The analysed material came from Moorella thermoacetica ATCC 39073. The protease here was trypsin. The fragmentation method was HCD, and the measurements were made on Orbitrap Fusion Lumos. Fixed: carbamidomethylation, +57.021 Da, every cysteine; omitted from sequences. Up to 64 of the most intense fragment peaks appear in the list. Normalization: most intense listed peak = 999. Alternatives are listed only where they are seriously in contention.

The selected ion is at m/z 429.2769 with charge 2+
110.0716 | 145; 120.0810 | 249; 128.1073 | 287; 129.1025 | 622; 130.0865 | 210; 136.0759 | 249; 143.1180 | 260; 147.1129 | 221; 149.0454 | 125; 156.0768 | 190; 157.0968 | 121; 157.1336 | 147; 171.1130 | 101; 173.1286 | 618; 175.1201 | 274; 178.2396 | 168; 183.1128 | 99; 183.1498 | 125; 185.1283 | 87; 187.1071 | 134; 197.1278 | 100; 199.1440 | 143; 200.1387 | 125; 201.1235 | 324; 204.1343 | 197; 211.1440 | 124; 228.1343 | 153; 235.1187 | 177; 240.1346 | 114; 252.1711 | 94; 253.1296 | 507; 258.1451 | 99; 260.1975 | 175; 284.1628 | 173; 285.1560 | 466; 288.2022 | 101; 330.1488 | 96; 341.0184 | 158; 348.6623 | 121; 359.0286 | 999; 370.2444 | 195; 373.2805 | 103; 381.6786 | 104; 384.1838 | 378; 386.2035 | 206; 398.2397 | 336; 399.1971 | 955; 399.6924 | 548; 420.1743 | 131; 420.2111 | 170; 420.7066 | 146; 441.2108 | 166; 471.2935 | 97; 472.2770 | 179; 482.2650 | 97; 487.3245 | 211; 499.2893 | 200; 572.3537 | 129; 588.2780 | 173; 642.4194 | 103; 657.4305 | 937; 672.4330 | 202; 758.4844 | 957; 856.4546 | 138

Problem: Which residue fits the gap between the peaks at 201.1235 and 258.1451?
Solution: Delta = 57.0216; match: glycine (G) (residue mass 57.0215).

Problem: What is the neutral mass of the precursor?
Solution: The value is 856.539 Da, the product of (m/z − 1.00728) and 2.

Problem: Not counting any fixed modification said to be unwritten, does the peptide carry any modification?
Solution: No modification to report.

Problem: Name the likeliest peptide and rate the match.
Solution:
1. VTGINILK | high, 99%

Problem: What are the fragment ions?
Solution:
- 758.4844: y7
- 657.4305: y6
- 129.1025: y1-H2O
- 173.1286: a2
- 285.1560: int GIN
- 398.2397: int GINI
- 201.1235: b2
- 147.1129: y1
- 487.3245: y4
- 130.0865: y1-NH3
- 386.2035: int TGIN
- 260.1975: y2
- 240.1346: b3-H2O
- 373.2805: y3
- 258.1451: b3
- 183.1128: b2-H2O

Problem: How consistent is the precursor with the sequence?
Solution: Against the calculated m/z of 429.2764, the error is +1.2 ppm.